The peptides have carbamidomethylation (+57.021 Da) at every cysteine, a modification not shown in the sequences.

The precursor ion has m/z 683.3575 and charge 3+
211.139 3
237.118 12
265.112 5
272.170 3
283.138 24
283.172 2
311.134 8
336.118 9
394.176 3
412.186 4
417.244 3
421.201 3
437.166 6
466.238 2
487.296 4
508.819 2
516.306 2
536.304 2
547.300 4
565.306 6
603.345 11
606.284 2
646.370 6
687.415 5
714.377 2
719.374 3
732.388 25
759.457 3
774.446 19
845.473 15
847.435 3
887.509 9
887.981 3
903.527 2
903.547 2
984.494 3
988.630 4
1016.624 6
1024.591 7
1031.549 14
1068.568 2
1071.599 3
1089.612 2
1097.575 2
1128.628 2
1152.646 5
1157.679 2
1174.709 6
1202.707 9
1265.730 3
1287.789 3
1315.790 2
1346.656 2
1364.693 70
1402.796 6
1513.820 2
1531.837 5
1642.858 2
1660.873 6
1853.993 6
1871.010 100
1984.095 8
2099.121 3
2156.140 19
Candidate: ALGGAAGGYTTGPSQLVQMLR (confidence 0.90)
Chemical formula: C88H146N26O28S
Error: -0.7 ppm
Explained intensity: 7%
Neutral mass: 2047.051 Da
Marked peaks:
211.139 3 unknown
237.118 12 unknown
265.112 5 unknown
272.170 3 unknown
283.138 24 unknown
283.172 2 unknown
311.134 8 unknown
336.118 9 unknown
394.176 3 unknown
412.186 4 unknown
417.244 3 unknown
421.201 3 unknown
437.166 6 unknown
466.238 2 unknown
487.296 4 unknown
508.819 2 unknown
516.306 2 unknown
536.304 2 y9++
547.300 4 y4
565.306 6 unknown
603.345 11 unknown
606.284 2 unknown
646.370 6 y5
687.415 5 unknown
714.377 2 unknown
719.374 3 unknown
732.388 25 unknown
759.457 3 y6
774.446 19 unknown
845.473 15 unknown
847.435 3 unknown
887.509 9 y7
887.981 3 unknown
903.527 2 unknown
903.547 2 unknown
984.494 3 unknown
988.630 4 unknown
1016.624 6 unknown
1024.591 7 unknown
1031.549 14 unknown
1068.568 2 unknown
1071.599 3 y9
1089.612 2 unknown
1097.575 2 unknown
1128.628 2 y10
1152.646 5 unknown
1157.679 2 unknown
1174.709 6 unknown
1202.707 9 unknown
1265.730 3 unknown
1287.789 3 unknown
1315.790 2 unknown
1346.656 2 unknown
1364.693 70 unknown
1402.796 6 unknown
1513.820 2 unknown
1531.837 5 unknown
1642.858 2 unknown
1660.873 6 y16-H2O
1853.993 6 unknown
1871.010 100 unknown
1984.095 8 unknown
2099.121 3 unknown
2156.140 19 unknown

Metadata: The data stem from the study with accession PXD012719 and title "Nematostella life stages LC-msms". This one is from Nematostella vectensis. Eggs dejellied with cysteine; lysis in 8 M urea/ammonium bicarbonate, DTT/iodoacetamide, trypsin digestion, C18 StageTip desalting; nanoUHPLC 180-min gradient on 50 cm PepMap C18, Q Exactive Plus, data-dependent top-15 HCD. Proteins were proteolysed with trypsin. The peak lists were processed by MaxQuant, which moves fragments of known charge to their 1+ m/z.